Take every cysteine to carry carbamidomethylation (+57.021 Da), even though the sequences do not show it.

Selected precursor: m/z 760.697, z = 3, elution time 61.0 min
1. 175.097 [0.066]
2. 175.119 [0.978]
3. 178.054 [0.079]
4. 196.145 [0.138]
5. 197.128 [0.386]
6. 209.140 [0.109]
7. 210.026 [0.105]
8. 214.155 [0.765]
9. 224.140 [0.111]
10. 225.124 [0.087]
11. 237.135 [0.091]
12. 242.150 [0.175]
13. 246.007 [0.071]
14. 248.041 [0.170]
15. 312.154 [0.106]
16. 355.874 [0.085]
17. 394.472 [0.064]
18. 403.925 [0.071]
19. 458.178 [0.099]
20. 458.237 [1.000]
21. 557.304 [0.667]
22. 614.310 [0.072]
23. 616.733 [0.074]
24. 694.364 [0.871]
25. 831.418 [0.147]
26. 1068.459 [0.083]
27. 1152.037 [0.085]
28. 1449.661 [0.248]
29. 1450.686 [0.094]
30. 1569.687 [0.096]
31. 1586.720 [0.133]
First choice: QLSSDGEREAFTQHHVPADR, probability 0.90
Elemental formula: C95H146N32O34 | Calculated mass: 2279.0679 Da | Matched intensity: 81% | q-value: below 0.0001 | Protein's organism: Leishmania tarentolae | Residues whose order the peaks leave open: Q1-L2, S3-Q13, P17-D19
Marked peaks: 175.119 (y1 +R) | 458.237 (y4 +PAD) | 557.304 (y5 +V) | 694.364 (y6 +H) | 831.418 (y7 +H) | 242.150 (b2 +QL) | 1449.661 (b13) | 1586.720 (b14 +H) | 224.140 (b2-H2O) | 225.124 (b2-NH3) | 312.154 (b3-NH3) | 1569.687 (b14-NH3) | 214.155 (a2) | 197.128 (internal VP) | 209.140 (internal HV-CO) | 237.135 (internal HV)

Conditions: The study covers Leishmania tarentolae and Trypanosoma cruzi cruzi. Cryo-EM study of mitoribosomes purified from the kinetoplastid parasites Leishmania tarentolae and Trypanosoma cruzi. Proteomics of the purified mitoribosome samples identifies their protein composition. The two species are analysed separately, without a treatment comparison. Protein digestion was performed with trypsin. Measured on Q Exactive.